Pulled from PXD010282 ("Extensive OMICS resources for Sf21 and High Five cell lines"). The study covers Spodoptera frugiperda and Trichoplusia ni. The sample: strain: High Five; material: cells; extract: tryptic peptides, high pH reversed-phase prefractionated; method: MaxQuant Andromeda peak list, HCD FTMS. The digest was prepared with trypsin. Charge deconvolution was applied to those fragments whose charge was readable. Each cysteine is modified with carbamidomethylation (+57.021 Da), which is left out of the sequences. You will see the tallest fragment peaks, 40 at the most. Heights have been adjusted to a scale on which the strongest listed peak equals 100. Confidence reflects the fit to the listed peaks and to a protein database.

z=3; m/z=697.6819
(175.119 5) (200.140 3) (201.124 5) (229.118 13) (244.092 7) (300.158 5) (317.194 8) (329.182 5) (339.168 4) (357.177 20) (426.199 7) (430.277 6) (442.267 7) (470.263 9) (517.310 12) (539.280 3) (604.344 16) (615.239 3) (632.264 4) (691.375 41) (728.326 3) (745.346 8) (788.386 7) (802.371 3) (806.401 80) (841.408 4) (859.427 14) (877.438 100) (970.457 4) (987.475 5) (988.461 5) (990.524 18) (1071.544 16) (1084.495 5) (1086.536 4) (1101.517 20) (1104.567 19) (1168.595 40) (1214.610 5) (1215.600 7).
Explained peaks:
175.12 → y1
317.19 → y3
430.28 → y4
517.31 → y5
604.34 → y6
691.38 → y7
806.40 → y8
877.44 → y9
990.52 → y10
1104.57 → y11
229.12 → b2
300.16 → b3
357.18 → b4
470.26 → b5
987.48 → b10
1101.52 → b11
1214.61 → b12
788.39 → y8-18
1215.60 → y12-17
339.17 → b4-18
539.28 → b6-18
841.41 → b9-18
970.46 → b10-17
1084.50 → b11-17
201.12 → a2
329.18 → a4
442.27 → a5
244.09 → internal-DAG
Top candidate: IDAGLSSSQQNLADSSSIAAR (0.99)
Mods: none; Molecular formula: C84H143N27O35; Calculated monoisotopic mass: 2090.0240 Da; Precursor error: -0.1 ppm; Bonds covered: 14 of 20; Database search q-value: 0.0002; Observed mass: 2090.024 Da; Stretches of unproven order: I1-D2, S6-Q10